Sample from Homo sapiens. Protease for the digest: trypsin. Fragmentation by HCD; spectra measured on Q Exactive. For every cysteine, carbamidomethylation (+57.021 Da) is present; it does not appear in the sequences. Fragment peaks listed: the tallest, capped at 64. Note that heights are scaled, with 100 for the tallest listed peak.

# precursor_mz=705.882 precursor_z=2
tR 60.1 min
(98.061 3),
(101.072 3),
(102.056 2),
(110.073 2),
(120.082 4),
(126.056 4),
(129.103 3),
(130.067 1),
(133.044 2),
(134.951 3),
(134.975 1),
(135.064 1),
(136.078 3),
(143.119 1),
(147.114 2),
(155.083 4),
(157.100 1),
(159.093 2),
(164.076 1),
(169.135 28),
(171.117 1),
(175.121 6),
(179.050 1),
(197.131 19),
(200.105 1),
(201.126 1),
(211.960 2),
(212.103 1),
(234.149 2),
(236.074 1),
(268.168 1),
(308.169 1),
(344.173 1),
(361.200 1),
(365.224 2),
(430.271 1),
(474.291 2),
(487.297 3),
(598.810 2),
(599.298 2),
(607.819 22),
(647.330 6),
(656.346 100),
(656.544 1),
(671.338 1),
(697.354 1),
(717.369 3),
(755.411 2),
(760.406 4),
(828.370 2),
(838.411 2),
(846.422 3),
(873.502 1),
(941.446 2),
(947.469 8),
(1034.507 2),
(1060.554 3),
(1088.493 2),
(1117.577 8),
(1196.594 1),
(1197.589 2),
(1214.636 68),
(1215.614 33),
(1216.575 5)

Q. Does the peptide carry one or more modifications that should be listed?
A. No modifications to list.

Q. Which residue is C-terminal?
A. Arginine, written R.

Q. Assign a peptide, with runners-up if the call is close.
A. VPPGLTENELWR
How sure: very high

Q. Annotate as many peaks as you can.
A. {"102.056": "imm E", "155.083": "int PG", "159.093": "imm W", "169.135": "a2", "175.121": "y1", "197.131": "b2", "268.168": "int PGL", "344.173": "y2-NH3", "361.200": "y2", "365.224": "int PPGL", "474.291": "y3", "598.810": "y10-H2O++", "607.819": "y10++", "656.346": "y11++", "846.422": "y6", "947.469": "y7", "1060.554": "y8", "1117.577": "y9", "1214.636": "y10"}

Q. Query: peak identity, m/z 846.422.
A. Peak at m/z 846.422, assigned y6: the last 6 residues (ENELWR), charge 1+.

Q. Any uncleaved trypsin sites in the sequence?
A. Count: 0.